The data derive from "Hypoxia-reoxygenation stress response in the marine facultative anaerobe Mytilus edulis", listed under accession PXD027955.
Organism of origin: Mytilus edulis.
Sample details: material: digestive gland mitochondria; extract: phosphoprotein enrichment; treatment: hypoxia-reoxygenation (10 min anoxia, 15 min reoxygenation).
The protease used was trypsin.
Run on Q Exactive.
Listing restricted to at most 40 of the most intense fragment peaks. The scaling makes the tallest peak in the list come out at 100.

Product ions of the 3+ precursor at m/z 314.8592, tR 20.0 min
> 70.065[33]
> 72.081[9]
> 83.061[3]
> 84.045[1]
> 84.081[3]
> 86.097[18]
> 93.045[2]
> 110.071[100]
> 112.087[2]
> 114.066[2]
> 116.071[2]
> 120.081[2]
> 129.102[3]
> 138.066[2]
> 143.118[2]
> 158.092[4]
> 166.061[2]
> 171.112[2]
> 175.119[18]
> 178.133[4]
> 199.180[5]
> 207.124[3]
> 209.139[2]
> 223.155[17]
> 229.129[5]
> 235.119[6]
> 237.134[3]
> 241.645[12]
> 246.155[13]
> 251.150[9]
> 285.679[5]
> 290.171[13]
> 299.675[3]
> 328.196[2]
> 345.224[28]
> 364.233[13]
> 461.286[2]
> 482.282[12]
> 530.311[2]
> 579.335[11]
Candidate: HILPHVAR (confident, 99%)
Calculated monoisotopic mass: 941.5559 Da | Precursor error: -0.2 ppm | Intensity explained: 90% | Bonds covered: 6 of 7 | Order taken from the database: H1-I2
Labelled peaks: 70.065 -> Imm-P, 72.081 -> Imm-V, 86.097 -> Imm-L/I, 110.071 -> Imm-H, 112.087 -> Imm-R-NH3, 143.118 -> int. VA-CO, 158.092 -> y1-NH3, 171.112 -> int. VA, 175.119 -> y1, 207.124 -> int. PH-CO, 209.139 -> int. HV-CO, 223.155 -> a2, 229.129 -> y2-NH3, 235.119 -> int. PH, 237.134 -> int. HV, 241.645 -> y4^2, 246.155 -> y2, 251.150 -> b2, 290.171 -> y5^2, 299.675 -> b5^2, 328.196 -> y3-NH3, 345.224 -> y3, 364.233 -> b3, 461.286 -> b4, 482.282 -> y4, 579.335 -> y5